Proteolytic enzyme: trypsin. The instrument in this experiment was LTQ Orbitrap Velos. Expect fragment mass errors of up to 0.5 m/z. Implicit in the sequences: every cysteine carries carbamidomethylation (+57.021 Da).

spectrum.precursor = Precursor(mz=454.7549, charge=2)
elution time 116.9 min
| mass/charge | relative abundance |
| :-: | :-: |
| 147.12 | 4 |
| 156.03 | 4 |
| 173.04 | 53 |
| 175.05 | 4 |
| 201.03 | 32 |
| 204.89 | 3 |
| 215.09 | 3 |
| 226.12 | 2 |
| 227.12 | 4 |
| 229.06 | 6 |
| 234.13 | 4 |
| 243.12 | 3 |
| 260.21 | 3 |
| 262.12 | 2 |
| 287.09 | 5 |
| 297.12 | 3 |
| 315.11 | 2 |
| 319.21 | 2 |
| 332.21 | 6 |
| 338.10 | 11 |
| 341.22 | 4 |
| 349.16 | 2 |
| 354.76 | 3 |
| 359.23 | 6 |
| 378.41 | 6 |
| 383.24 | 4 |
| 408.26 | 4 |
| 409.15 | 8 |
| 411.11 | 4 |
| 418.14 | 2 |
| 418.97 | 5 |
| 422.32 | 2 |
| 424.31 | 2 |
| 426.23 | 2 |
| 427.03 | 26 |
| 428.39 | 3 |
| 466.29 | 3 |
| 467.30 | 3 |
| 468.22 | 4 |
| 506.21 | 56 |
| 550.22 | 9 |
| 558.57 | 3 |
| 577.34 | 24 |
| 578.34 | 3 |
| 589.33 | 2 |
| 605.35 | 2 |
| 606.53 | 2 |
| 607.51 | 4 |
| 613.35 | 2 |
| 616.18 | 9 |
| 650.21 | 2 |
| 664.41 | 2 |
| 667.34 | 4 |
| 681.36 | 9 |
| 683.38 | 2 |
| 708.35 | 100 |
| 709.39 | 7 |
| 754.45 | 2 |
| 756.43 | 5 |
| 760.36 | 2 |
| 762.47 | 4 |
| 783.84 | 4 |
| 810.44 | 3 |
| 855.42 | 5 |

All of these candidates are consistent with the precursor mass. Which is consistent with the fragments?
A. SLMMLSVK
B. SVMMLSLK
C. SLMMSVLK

Candidate C.

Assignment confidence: 99%
Peak identities: y1 +K (147.12); y2 +L (260.21); y3 +V (359.23); y5 +MS (577.34); y6 +M (708.35); b2 +SL (201.03); b3 +M (332.21); b5 +MS (550.22); b7 +VL (762.47); y2-NH3 (243.12); y3-H2O (341.22); a2 (173.04); y5 iso1 (578.34); y6 iso1 (709.39)